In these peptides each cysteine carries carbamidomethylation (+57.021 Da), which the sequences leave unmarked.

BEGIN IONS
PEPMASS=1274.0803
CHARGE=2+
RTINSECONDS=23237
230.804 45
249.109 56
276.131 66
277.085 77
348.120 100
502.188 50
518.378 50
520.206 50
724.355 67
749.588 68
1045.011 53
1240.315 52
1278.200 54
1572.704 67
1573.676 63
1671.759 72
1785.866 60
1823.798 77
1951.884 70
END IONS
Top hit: M(ox)EATANELVEERDTAFQFLSTE
Confidence in the match: 0.90
Calculated monoisotopic mass: 2546.1483 Da; Explained intensity: 63%; Source protein: Malate dehydrogenase (TRIADDRAFT_63987, B3S0L5); Location: 364-385; Measured neutral mass: 2546.146 Da; Residues the ladder does not order: M1-E2, T4-A5, N6-L8, E10-F16, F18-S20, T21-E22
Peak labels: [(249.109, "y2"), (724.355, "y6"), (1572.704, "y13"), (1671.759, "y14"), (277.085, "b2"), (348.120, "b3"), (520.206, "b5"), (1823.798, "b16"), (1951.884, "b17"), (502.188, "b5-H2O"), (276.131, "internal FQ")]

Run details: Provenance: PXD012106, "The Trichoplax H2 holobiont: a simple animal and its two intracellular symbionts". The sample was taken from Trichoplax sp. H2. Conditions of this sample: material: whole animals. The digestion used trypsin. Spectra were recorded on Q Exactive using HCD fragmentation.